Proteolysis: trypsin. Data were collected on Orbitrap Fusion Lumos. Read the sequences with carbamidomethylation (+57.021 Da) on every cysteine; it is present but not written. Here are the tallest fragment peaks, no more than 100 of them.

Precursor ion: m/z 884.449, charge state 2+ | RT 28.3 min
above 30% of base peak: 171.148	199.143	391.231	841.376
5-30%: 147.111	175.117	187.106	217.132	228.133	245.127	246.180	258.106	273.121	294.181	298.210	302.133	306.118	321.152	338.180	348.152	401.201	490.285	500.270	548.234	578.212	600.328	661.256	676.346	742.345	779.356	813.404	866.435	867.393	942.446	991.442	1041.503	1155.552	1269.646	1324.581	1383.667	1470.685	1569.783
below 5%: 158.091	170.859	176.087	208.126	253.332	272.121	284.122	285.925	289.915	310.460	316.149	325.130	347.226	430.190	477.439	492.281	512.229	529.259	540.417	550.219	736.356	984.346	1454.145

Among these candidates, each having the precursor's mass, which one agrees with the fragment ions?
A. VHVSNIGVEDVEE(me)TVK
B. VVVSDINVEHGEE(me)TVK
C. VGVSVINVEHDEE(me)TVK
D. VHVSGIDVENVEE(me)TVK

Option B, VVVSDINVEHGEE(me)TVK.

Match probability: 0.85
Competing matches: VVVSDINVEHGE(me)ETVK | 0.05
Fragment ions for the leading candidate: 147.111 = y1, 171.148 = a2, 187.106 = int. VS, 199.143 = b2, 228.133 = int. IN, 246.180 = y2, 284.122 = int. VSD-H2O, 298.210 = b3, 302.133 = int. VSD, 316.149 = int. SDI, 347.226 = y3, 401.201 = int. VVSD, 430.190 = int. SDIN, 490.285 = y4, 500.270 = b5, 676.346 = y6, 813.404 = y7, 942.446 = y8, 1041.503 = y9, 1155.552 = y10, 1383.667 = y12, 1470.685 = y13